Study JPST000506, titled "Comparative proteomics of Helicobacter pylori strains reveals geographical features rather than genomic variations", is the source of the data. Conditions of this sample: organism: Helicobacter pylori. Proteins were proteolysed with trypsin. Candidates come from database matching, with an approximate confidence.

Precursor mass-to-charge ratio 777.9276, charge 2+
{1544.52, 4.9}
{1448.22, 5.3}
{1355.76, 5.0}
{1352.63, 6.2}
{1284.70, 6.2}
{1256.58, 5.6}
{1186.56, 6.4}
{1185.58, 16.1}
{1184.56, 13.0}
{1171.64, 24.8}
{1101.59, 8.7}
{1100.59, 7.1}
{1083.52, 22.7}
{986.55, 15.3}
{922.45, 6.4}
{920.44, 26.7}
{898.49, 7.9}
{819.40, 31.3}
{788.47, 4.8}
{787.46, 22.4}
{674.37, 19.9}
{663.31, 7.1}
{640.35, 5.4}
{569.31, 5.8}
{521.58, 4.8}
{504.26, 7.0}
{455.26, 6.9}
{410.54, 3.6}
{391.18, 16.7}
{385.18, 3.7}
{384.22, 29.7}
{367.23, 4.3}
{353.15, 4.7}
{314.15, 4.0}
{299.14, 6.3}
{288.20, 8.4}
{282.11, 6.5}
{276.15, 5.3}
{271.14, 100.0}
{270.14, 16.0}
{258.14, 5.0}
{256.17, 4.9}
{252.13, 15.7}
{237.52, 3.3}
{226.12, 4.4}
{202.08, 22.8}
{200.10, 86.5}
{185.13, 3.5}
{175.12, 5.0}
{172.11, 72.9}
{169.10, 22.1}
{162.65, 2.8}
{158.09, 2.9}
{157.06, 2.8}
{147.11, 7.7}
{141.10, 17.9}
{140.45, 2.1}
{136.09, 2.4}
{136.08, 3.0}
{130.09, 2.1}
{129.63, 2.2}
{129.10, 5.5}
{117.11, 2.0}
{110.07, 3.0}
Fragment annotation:
147.11  y1
276.15  y2
391.18  y3
504.26  y4
674.37  y6
787.46  y7
986.55  y9
1100.59  y10
1171.64  y11
1284.70  y12
1355.76  y13
200.10  b2
271.14  b3
384.22  b4
455.26  b5
569.31  b6
640.35  b7
129.10  y1-H2O
130.09  y1-NH3
258.14  y2-H2O
898.49  y8-NH3
172.11  a2
185.13  int AL
256.17  int AAL
314.15  int NAQ
385.18  int ANAQ
1101.59  y10 13C
Putative peptide: (cam)-AAALANAQLGLIDEK (moderate, 75%)
Neutral mass: 1553.841 Da